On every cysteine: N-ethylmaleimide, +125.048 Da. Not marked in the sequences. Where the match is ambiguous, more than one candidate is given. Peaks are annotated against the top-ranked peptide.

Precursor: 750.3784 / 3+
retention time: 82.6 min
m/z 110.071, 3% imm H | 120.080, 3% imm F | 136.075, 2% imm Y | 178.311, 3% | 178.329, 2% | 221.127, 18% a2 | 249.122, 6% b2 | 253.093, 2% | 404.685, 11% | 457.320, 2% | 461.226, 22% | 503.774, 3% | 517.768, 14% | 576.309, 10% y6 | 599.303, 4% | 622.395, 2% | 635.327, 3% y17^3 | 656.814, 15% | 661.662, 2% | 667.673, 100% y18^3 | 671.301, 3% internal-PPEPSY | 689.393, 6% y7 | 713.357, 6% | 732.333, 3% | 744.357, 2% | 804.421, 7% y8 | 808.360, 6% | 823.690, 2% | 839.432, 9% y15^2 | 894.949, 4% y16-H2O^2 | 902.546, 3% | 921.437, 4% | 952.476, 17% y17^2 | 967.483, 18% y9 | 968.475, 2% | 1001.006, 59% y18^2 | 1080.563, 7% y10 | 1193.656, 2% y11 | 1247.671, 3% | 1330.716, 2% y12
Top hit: TFPPEPSYHLIYDLGSGSLR
Estimated probability: 99%
Modified residues: none
Chemical formula: C104H153N25O31
Error: -1.4 ppm
Matched intensity: 71%
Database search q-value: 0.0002
Precursor neutral mass: 2248.113 Da
Order not shown by the fragments: T1-F2, P4-E5, P6-Y8, G15-R20

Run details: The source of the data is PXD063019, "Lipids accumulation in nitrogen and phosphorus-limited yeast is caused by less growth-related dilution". Species in the dataset: Yarrowia lipolytica and Rhodotorula toruloides. Sample conditions: strain: IFO0880; material: cells; method: label-free data-dependent acquisition, Orbitrap Fusion Lumos. Digestion was done with trypsin. Frag. method: HCD.